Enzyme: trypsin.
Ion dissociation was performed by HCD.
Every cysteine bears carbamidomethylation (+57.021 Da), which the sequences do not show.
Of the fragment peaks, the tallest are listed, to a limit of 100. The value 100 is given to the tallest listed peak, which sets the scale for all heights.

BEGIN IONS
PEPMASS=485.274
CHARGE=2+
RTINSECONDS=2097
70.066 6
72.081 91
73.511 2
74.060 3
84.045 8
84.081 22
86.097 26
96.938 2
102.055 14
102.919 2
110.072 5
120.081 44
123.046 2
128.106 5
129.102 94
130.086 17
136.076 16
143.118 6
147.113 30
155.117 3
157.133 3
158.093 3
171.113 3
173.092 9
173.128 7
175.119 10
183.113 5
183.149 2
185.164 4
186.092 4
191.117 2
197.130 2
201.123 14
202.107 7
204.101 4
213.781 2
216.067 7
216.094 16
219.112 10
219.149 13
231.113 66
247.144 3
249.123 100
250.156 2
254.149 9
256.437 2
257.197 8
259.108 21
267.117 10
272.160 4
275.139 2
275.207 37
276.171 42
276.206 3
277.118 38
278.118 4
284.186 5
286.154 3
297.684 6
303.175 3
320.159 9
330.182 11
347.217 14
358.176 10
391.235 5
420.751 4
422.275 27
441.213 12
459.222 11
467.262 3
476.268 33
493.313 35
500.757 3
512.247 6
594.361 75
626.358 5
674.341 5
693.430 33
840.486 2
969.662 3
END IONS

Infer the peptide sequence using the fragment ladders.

The neutral mass calculated from the precursor m/z 485.274 and charge 2+ is 968.533 Da.

y series, read from the C-terminus, beginning at water plus a proton (19.018):
y1 147.113: +128.095 = K
y2 275.207: +128.094 = K
y3 422.275: +147.068 = F
y4 493.313: +71.038 = A
y5 594.361: +101.048 = T
y6 693.430: +99.069 = V
The whole peptide (MH+) lies 276.11 above the last y ion, matching a mass that would fit E + F

Result: [276.11]VTAFKK, incomplete where a mass is shown.

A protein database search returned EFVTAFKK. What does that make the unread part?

Gap 276.11 -> EF (276.111)
Peptide mass: 968.533 Da (calculated).

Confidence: confident
Peak identities: immonium V 72.081, immonium T 74.060, immonium E-H2O 84.045, immonium K-NH3 84.081, a1+ 102.055, immonium F 120.081, y1-H2O+ 129.102, y1-NH3+ 130.086, y1+ 147.113, int TA 173.092, int VT-CO 173.128, int VT-H2O 183.113, int AF-CO 191.117, int VT 201.123, int AF 219.112, int FV-CO 219.149, int FV 247.144, a2+ 249.123, int VTA-H2O 254.149, y2-H2O+ 257.197, b2-H2O+ 259.108, int VTA 272.160, y2+ 275.207, int FK 276.171, b2+ 277.118, y5++ 297.684, int TAF 320.159, y6++ 347.217, b3-H2O+ 358.176, y7++ 420.751, y3+ 422.275, b4-H2O+ 459.222, prec-H2O++ 476.268, y4+ 493.313, y5+ 594.361, y6+ 693.430